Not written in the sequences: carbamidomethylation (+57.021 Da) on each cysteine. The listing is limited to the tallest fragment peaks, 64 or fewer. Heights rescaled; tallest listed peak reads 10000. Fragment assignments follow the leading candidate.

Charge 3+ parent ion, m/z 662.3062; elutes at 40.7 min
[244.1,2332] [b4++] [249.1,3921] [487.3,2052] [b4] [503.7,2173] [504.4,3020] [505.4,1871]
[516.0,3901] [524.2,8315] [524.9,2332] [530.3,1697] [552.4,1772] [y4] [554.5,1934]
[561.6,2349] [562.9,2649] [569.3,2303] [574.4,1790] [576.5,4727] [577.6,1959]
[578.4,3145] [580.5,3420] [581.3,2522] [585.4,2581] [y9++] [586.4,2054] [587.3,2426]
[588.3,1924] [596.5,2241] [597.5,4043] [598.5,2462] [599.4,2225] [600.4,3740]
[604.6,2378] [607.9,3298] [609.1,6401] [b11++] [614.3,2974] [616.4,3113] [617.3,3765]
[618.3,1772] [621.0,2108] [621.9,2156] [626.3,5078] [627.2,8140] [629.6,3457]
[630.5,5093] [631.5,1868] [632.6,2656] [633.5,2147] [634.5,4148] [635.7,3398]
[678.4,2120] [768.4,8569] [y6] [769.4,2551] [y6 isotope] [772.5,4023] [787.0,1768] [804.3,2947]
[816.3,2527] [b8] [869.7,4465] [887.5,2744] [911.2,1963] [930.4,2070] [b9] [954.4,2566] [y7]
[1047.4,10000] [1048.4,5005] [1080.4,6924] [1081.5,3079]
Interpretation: KTPCGNGTNTWDTYELK
Probability correct: 90%
Mods: only the fixed ones
Chemical formula: C85H129N23O30S
Precursor mass error: -1.4 ppm
Share of listed intensity explained: 16%
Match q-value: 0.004
Taxon: Trypanosoma cruzi
Measured neutral mass: 1983.897 Da
Order not fixed by the main ion series: K1-C4, G5-T8, D12-T13, Y14-K17

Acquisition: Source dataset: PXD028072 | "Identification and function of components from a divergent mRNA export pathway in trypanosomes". Organism of origin: Trypanosoma cruzi Dm28c. Experimental condition: strain: Dm28c; treatment: pull-down bait TcSub2. Digest: trypsin. MS instrument: LTQ Orbitrap XL ETD. Low-resolution MS/MS; allow 0.5 m/z on fragment masses.